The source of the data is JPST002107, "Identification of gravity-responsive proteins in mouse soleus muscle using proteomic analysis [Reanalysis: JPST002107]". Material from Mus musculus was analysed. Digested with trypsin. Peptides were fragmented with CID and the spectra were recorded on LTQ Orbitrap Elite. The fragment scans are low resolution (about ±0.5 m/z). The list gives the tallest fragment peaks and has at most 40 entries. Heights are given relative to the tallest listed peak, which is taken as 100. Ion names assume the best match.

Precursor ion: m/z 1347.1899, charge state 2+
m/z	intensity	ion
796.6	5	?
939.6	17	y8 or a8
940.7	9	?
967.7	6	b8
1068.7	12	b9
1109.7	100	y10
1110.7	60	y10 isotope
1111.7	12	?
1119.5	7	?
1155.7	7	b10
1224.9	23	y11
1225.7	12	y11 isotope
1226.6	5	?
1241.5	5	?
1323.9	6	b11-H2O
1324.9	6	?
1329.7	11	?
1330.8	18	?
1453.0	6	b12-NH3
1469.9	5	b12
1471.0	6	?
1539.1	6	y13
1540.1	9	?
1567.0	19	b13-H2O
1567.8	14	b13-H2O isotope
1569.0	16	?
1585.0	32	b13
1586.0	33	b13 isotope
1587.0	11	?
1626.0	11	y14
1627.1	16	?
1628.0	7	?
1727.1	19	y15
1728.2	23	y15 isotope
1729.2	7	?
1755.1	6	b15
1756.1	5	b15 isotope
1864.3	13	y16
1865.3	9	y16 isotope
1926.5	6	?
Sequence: NVNIQNFHTSWKDGLGLC(cam)ALIHR
Probability: 90%
Not ruled out: nothing close
PTMs: carbamidomethylation on C18
Molecular formula: C119H185N37O33S
Theoretical neutral mass: 2692.3656 Da
Mass error: -0.1 ppm
Explained intensity: 74%
Backbone bonds with an ion: 7 of 22
Protein: Alpha-actinin-2 (Actn2, Q9JI91)
Taxon: Mus musculus
Observed mass: 2692.365 Da
Order not fixed by the main ion series: N1-F7, W11-K12, G14-L15, G16-R23